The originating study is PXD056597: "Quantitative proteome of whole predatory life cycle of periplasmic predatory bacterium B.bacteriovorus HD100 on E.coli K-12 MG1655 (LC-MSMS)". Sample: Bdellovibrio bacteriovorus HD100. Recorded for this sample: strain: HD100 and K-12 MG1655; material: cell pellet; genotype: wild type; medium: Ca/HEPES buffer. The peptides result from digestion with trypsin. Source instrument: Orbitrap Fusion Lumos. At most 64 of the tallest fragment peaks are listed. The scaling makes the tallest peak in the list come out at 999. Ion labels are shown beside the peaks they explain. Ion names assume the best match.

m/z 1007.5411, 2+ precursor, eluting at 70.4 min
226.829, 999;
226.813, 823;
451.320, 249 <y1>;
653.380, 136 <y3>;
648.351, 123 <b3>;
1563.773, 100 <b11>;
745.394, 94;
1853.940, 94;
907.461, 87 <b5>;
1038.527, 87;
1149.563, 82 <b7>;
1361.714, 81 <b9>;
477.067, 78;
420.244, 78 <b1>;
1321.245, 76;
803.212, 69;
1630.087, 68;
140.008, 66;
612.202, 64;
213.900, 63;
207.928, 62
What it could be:
1. [TMTpro]-DLDQMNQLVSDK[TMTpro] [99%]
Modifications: a TMTpro tag on the N-terminus and a TMTpro tag on K12
Theoretical neutral mass: 2013.0698 Da
Species: Bdellovibrio bacteriovorus
Observed mass: 2013.068 Da